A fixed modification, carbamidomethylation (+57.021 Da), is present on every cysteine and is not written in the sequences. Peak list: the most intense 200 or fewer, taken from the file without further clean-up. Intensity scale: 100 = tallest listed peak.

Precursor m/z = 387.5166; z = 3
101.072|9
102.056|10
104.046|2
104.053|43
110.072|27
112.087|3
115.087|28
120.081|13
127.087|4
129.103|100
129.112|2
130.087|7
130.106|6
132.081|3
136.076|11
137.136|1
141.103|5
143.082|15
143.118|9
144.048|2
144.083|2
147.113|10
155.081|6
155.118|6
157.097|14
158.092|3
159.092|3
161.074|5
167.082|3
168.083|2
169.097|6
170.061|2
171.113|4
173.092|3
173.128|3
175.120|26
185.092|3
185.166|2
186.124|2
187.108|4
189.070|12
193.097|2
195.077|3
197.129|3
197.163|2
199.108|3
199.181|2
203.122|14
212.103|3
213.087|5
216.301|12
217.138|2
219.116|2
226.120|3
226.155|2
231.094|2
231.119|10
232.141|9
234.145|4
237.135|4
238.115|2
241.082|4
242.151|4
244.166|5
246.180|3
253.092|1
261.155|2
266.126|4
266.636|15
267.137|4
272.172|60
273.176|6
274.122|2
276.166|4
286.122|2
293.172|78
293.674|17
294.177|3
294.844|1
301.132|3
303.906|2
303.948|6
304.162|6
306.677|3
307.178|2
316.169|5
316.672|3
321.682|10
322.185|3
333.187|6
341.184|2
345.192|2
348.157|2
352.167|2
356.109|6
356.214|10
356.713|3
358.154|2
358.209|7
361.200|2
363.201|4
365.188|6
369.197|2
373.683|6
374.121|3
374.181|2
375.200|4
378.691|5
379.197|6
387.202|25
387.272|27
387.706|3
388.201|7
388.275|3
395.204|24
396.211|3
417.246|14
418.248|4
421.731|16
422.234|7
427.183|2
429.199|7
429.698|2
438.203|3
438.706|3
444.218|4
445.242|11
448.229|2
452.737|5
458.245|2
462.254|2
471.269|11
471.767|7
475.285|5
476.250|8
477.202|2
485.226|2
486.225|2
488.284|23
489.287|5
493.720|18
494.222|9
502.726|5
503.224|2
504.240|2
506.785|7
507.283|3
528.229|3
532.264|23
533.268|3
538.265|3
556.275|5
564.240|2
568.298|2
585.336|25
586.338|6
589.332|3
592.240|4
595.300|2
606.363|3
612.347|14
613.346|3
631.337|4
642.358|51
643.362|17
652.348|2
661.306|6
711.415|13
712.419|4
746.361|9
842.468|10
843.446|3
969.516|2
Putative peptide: GVEEDVHYGR
Estimated probability: 0.99
PTMs: none
Monoisotopic mass: 1159.5258 Da
Mass error: +1.9 ppm
Share of listed intensity explained: 27%
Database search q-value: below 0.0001
Organism: Mus musculus
Precursor neutral mass: 1159.528 Da
Order not fixed by the main ion series: G1-V2
Ions assigned: 102.06 (imm(E)) | 110.07 (imm(H)) | 112.09 (imm(R-NH3)) | 129.10 (a2) | 130.11 (a2+i) | 136.08 (imm(Y)) | 157.10 (b2) | 158.09 (y1-NH3) | 175.12 (y1) | 232.14 (y2) | 266.64 (y4^2) | 267.14 (y4^2+i) | 316.17 (y5^2) | 316.67 (y5^2+i) | 356.11 (int. EED-H2O) | 358.15 (int. HYG) | 373.68 (y6^2) | 374.12 (int. EED) | 374.18 (y6^2+i) | 395.20 (y3) | 396.21 (y3+i) | 429.20 (y7-H2O^2) | 429.70 (y7-H2O^2+i) | 438.20 (y7^2) | 438.71 (y7^2+i) | 493.72 (b9^2) | 494.22 (b9^2+i) | 502.73 (y8^2) | 503.22 (y8^2+i) | 532.26 (y4) | 533.27 (y4+i) | 631.34 (y5) | 746.36 (y6)
Another precursor seems to contribute: MGPAIER, charge 2, m/z 387.20; its peaks: 189.07 (b2) | 286.12 (b3) | 304.16 (y2) | 417.25 (y3) | 488.28 (y4) | 585.34 (y5) | 642.36 (y6)

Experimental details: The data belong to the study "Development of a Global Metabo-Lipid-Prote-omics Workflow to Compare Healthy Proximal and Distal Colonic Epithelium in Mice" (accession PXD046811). Sample origin: Mus musculus. Sample details: genotype: wild type; health: healthy. Protease for the digest: trypsin. MS/MS on Q Exactive HF-X, fragmentation by HCD.